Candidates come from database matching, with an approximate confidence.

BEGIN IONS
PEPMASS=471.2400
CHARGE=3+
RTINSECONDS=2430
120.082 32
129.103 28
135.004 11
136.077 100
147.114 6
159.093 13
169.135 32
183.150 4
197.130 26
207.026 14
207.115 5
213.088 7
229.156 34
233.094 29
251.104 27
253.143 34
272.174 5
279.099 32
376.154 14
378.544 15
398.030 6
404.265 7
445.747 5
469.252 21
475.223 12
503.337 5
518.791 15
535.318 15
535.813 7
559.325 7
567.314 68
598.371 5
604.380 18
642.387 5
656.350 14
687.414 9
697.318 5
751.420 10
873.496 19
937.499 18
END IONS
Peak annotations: 147.114 y_1 +K; 404.265 y_3 +TR; 503.337 y_4 +V; 604.380 y_5 +T; 751.420 y_6 +M(ox); 937.499 y_7 +W; 469.252 y_7++; 518.791 y_8++ +V; 567.314 y_9++ +P; 378.544 y_9+++; 279.099 b_2 +YD; 376.154 b_3 +P; 475.223 b_4 +V; 129.103 y_1-H2O; 873.496 y_7-CH4SO; 535.318 y_9-CH4SO++; 251.104 a_2; 169.135 internal-PV-CO; 197.130 internal-PV; 213.088 internal-DP; 136.077 imm(Y); 159.093 imm(W)
Ranking:
- YDPVWM(ox)TVTRK, 90%
Monoisotopic mass: 1410.6966 Da | Error: +1.1 ppm | Share of listed intensity explained: 69% | From protein: DNA repair protein complementing XP-C cells (XPC, Q01831) | Precursor neutral mass: 1410.698 Da | Stretches of unproven order: Y1-D2, T9-R10

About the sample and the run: Taxon: Homo sapiens. enzyme=trypsin. Fragmentation | HCD.